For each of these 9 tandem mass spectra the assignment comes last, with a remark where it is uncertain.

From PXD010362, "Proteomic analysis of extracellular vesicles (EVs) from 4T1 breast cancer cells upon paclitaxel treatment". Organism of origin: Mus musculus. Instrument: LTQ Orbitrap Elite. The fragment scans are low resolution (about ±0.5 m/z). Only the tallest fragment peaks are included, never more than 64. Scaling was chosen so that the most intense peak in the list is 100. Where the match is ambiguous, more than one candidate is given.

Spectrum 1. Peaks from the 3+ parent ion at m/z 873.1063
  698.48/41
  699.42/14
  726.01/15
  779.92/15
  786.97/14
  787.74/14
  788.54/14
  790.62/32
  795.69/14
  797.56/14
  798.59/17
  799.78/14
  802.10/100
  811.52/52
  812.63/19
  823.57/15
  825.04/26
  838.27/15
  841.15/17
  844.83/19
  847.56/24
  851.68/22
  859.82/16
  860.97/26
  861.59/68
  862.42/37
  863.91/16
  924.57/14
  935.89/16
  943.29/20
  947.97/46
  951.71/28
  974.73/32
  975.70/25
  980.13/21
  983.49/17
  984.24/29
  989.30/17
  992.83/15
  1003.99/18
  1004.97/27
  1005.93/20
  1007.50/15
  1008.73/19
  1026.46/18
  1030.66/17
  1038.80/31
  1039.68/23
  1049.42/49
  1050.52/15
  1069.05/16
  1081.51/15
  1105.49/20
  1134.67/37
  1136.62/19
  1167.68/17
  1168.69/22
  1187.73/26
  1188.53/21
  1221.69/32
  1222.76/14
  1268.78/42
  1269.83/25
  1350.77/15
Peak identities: y6 = 698.48; y7 = 811.52; y8 = 924.57; y9 = 1038.80; y10 = 1167.68; y11 = 1268.78; y20+++ = 802.10; b7 = 861.59; b8 = 974.73; b9 = 1134.67; b10 = 1221.69; b12++ = 726.01; b13++ = 790.62; b14++ = 847.56; b17++ = 989.30; b20++ = 1187.73; y6 isotope = 699.42; y7 isotope = 812.63; b7 isotope = 862.42; b8 isotope = 975.70; y9 isotope = 1039.68; b10 isotope = 1222.76; y11 isotope = 1269.83
Call: VDVFREDLC[Carbamidomethyl]SKTENLLGSYFPK (0.99)
Error: +2.9 ppm
Protein: Proteasome activator complex subunit 1 (Psme1, P97371)

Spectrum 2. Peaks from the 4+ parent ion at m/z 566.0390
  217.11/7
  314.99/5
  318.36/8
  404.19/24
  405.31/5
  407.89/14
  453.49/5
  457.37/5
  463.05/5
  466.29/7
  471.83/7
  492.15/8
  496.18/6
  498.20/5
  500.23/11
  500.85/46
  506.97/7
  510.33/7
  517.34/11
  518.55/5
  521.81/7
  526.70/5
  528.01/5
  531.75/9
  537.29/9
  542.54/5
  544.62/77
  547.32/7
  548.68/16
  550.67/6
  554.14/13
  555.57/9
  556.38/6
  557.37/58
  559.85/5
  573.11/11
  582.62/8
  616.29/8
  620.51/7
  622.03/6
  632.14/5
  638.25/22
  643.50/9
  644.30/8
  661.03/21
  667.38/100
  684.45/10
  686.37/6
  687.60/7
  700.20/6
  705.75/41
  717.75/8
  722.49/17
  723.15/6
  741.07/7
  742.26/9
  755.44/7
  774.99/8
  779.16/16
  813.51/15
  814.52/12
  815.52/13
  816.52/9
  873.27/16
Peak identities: y4 = 404.19; y5 = 517.34; y7++ = 407.89; y11++ = 622.03; y12++ = 686.37; y13+++ = 500.85; y18+++ = 667.38; y19+++ = 705.75; b10++ = 559.85; b15++ = 873.27; y5-NH3 = 500.23; b6-H2O = 616.29; y4 isotope = 405.31
Call: FDSGLNKKEVTVEC[Carbamidomethyl]HIAGTR (0.99)
Error: -0.1 ppm
Protein: Sodium/potassium-transporting ATPase subunit beta-3 (Atp1b3, P97370)

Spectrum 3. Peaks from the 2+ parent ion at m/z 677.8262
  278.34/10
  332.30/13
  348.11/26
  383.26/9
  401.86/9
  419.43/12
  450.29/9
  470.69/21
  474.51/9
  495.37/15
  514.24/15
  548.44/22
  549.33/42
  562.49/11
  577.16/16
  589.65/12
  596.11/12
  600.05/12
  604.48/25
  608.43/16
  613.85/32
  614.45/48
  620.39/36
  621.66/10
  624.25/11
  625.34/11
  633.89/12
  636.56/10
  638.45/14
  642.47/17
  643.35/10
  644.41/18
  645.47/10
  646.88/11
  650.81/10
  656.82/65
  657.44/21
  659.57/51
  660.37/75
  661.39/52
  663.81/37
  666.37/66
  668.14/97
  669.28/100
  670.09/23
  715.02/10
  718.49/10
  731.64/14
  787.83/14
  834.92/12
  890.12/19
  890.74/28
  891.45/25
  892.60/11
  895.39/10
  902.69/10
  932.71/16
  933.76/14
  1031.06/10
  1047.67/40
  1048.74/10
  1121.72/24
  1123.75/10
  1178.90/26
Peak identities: no ion series assigned
Call: no peptide assigned

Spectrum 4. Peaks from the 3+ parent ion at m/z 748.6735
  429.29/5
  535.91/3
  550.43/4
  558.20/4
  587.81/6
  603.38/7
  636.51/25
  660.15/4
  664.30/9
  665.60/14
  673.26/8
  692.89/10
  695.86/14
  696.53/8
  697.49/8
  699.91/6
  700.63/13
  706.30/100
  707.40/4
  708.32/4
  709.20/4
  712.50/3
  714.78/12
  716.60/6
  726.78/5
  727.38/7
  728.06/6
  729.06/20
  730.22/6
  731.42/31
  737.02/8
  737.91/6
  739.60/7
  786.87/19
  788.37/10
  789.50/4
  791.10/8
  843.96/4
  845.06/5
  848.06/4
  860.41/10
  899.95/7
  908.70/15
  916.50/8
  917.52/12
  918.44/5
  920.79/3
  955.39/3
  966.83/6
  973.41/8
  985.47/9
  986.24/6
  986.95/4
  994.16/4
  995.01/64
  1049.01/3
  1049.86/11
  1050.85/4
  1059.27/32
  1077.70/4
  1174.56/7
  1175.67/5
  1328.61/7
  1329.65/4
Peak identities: y5 = 664.30; y7 = 860.41; y8 = 917.52; y10 = 1174.56; y10++ = 587.81; y11++ = 636.51; y12 = 1328.61; y13++ = 729.06; y15++ = 843.96; y16++ = 908.70; y19+++ = 706.30; b4 = 429.29; b6 = 673.26; b7 = 788.37; b8 = 916.50; b9 = 973.41; b10++ = 535.91; b13++ = 692.89; b15++ = 791.10; b16++ = 848.06; b7 isotope = 789.50; y8 isotope = 918.44; y10 isotope = 1175.67; y12 isotope = 1329.65
Call: KKGDEDDKGPPC[Carbamidomethyl]GPVNC[Carbamidomethyl]NEK (0.99)
Error: +1.8 ppm
Protein: Proteasome activator complex subunit 1 (Psme1, P97371)

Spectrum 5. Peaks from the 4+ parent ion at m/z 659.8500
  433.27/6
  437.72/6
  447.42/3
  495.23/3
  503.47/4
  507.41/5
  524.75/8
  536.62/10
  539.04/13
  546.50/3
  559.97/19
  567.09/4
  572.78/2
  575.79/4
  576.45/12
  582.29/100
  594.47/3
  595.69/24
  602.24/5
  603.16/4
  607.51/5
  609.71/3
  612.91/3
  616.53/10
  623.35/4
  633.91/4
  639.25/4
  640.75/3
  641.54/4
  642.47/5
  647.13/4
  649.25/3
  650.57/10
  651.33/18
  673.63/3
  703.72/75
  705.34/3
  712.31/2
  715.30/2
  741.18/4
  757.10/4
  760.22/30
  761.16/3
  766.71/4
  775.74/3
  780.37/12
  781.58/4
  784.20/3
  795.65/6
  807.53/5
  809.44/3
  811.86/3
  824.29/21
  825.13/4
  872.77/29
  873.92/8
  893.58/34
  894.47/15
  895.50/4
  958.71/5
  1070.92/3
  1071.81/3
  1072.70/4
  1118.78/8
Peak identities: no ion series assigned
Call: no peptide assigned

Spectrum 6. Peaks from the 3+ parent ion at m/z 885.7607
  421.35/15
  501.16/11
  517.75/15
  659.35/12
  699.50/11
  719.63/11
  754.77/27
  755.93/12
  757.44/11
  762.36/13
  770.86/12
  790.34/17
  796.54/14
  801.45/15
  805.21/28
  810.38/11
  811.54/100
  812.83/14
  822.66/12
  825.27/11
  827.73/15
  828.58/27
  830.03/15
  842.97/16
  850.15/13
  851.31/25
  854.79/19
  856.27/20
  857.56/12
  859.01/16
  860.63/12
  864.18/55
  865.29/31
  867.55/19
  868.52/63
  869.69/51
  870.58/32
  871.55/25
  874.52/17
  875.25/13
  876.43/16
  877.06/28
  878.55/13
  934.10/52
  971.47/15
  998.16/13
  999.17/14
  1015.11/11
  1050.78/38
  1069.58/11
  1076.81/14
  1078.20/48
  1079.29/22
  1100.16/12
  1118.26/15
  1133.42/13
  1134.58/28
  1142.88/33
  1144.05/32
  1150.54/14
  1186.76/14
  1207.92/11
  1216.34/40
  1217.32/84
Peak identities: y3 = 421.35; y7 = 864.18; y13++ = 754.77; y14++ = 805.21; y17++ = 998.16; y18++ = 1078.20; y19++ = 1142.88; y20++ = 1216.34; b4 = 501.16; b6 = 790.34; b19++ = 1118.26; y19+++ or a6 = 762.36; y7 isotope = 865.29
Call: SHFEC[Carbamidomethyl]EKETPQSLAFTRGEVFR (0.99)
Error: +2.1 ppm
Protein: Tight junction protein 2 (Tjp2, Q9Z0U1)

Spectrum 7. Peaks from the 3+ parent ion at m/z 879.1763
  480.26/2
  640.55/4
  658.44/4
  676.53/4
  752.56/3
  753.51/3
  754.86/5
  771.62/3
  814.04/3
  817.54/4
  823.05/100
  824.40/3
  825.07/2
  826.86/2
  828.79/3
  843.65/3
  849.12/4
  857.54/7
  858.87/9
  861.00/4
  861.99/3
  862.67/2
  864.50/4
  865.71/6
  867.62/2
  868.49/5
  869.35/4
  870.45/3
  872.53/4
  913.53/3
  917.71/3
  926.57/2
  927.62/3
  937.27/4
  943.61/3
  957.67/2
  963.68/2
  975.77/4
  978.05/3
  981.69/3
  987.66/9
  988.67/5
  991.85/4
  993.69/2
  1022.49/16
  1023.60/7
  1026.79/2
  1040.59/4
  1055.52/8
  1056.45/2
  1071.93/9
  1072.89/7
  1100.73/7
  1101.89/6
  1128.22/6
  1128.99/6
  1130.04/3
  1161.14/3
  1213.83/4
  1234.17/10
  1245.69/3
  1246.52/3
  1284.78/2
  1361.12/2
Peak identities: no ion series assigned
Call: none found

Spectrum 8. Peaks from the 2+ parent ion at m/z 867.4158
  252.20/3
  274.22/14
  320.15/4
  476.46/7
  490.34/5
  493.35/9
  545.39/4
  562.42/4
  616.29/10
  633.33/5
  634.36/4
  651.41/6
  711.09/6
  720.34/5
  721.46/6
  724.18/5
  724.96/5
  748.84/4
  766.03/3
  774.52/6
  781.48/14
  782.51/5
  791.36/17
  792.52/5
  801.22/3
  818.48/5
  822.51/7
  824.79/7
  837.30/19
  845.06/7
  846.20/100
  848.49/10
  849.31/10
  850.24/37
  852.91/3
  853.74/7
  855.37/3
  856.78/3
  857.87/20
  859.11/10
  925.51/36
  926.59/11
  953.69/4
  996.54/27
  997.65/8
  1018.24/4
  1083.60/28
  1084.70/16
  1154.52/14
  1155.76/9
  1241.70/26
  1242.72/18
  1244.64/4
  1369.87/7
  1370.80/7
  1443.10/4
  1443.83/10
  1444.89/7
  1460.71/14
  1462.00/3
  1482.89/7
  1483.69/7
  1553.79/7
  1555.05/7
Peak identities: y2 = 274.22; y4 = 490.34; y7 = 781.48; y9 = 925.51; y10 = 996.54; y11 = 1083.60; y12 = 1154.52; y13 = 1241.70; y14 = 1370.80; y15 = 1483.69; b4 = 493.35; b6 = 651.41; b13 = 1244.64; b15 = 1460.71; b5-H2O = 562.42; b6-H2O = 633.33; b7-H2O = 720.34; b7-NH3 = 721.46; b8-H2O = 791.36; b9-H2O = 848.49; b15-NH3 = 1443.83; y7 isotope = 782.51; y9 isotope = 926.59; y10 isotope = 997.65; y11 isotope = 1084.70; y13 isotope = 1242.72; b15-NH3 isotope = 1444.89
Call: [Acetyl]-HALQ[Deamidated]SASAGSGSFTDVR (0.90)
Error: +8.9 ppm
Protein: Fibronectin (Fn1, P11276)

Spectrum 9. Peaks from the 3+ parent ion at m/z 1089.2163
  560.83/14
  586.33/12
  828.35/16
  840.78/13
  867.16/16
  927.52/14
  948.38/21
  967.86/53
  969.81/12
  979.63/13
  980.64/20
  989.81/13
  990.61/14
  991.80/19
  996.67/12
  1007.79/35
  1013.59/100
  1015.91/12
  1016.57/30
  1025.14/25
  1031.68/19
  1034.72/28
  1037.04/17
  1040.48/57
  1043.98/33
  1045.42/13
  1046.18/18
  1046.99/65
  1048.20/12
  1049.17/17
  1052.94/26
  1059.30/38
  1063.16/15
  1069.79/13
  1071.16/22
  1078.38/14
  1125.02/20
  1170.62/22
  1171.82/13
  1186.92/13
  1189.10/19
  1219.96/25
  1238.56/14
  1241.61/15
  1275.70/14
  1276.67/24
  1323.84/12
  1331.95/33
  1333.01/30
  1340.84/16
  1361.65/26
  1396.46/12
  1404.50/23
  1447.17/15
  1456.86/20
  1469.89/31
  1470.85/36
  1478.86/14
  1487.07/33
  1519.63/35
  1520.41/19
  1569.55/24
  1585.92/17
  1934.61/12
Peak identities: y4 = 586.33; y6 = 828.35; y7 = 927.52; y9 = 1170.62; y10 = 1241.61; y12 = 1456.86; y13 = 1585.92; y16++ = 967.86; y17++ = 1025.14; y23++ = 1361.65; y25++ = 1469.89; y26++ = 1519.63; y26+++ = 1013.59; b15++ = 840.78; b15+++ = 560.83; b17++ = 948.38; b23++ = 1275.70; b27+++ = 1040.48
Call: KVVGC[Carbamidomethyl]SC[Carbamidomethyl]VVVKDYGKESQAKDVIEEYFK at M+1 (0.99)
Protein: Small ribosomal subunit protein eS12 (Rps12, P63323)